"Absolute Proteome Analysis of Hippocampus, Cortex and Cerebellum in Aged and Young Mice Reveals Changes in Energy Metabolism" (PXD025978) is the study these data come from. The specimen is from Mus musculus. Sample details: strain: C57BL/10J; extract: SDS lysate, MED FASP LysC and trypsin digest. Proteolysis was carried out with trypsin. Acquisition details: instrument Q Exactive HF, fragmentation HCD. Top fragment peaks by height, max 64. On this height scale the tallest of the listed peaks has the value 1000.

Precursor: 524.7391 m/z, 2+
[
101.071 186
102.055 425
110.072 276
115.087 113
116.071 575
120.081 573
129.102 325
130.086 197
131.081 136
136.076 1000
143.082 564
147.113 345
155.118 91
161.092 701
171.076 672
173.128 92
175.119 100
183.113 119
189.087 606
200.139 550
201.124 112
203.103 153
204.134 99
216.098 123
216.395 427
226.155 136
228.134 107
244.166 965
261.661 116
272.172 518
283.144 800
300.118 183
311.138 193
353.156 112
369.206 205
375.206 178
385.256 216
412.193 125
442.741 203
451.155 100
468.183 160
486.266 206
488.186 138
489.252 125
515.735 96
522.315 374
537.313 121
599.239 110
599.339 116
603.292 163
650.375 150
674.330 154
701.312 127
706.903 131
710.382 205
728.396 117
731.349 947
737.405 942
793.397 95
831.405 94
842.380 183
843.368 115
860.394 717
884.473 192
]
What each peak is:
147.113,y1
244.166,y2
375.206,y3
489.252,y4
603.292,y5
674.330,y6
731.349,y7
860.394,y8
189.087,b2
129.102,y1-H2O
130.086,y1-NH3
226.155,y2-H2O
842.380,y8-H2O
843.368,y8-NH3
171.076,b2-H2O
300.118,b3-H2O
161.092,a2
515.735,prec-H2O++
102.055,immonium E
Proposed sequence: STEGANNMPK
Estimated confidence: 99%
Molecular formula: C41H69N13O17S; Error: -1.8 ppm; Explained intensity: 39%; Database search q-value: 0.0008; Observed mass: 1047.464 Da; Peptide ends: one end was not made by the enzyme